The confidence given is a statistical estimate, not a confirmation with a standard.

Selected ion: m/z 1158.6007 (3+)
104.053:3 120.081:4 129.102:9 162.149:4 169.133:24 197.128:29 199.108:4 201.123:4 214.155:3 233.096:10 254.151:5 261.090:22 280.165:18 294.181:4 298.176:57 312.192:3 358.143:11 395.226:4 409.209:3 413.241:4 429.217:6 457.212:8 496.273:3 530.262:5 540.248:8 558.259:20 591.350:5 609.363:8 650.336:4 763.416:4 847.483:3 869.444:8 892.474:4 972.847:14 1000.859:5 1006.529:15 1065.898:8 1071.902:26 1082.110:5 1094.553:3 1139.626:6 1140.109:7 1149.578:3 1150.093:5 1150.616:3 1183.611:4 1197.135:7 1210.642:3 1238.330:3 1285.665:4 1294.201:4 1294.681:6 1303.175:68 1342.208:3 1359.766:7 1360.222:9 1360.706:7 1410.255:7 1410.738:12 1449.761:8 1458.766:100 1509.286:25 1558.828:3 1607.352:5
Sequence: MEPVTPTLPDDDVAAIDRLGAIYKELSSELSK
Confidence: strong, 90%
Not ruled out: n/a
Modified residues: none | Bonds covered: 14 of 31 | Measured neutral mass: 3472.780 Da | Stretches of unproven order: M1-E2, T7-L8, P9-D10, V13-D17, R18-I22, Y23-K24, S27-K32
Identified fragments: {"y27++": 1458.766, "y24++": 1303.175, "internal PVT": 298.176, "internal PV": 197.128, "y30+++": 1071.902, "y28++": 1509.286, "internal PV-CO": 169.133, "b2+": 261.090, "b5+": 558.259, "internal PVT-H2O": 280.165, "b3+": 358.143, "a2+": 233.096, "y1-H2O+": 129.102, "b4+": 457.212, "y27-H2O++": 1449.761, "internal PVTPTL": 609.363, "b8+": 869.444, "b5-H2O+": 540.248, "y22++": 1197.135, "y26++": 1410.255, "a4+": 429.217, "y21++": 1139.626, "y30++": 1607.352, "y20++": 1082.110, "a5+": 530.262, "internal PTL-H2O": 294.181, "internal TP": 199.108, "y6+": 650.336, "y7+": 763.416, "internal VT": 201.123, "y8+": 892.474, "y10+": 1183.611, "internal TPTL": 413.241, "internal PVTP": 395.226, "imm(M)": 104.053, "internal PTL": 312.192, "y15++": 847.483, "y29++": 1558.828}

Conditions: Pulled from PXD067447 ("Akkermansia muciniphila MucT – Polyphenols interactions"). This one is from Akkermansia muciniphila ATCC BAA-835. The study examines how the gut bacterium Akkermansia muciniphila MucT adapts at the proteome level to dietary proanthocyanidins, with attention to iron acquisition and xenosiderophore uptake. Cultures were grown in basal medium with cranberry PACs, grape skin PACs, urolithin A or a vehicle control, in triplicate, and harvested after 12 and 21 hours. The sample: strain: MucT (ATCC BAA-835); material: cells; medium: basal medium; treatment: vehicle control; time: 21 h. Proteolytic enzyme: trypsin. Instrument used: Orbitrap Exploris 480. Fragmentation used: HCD.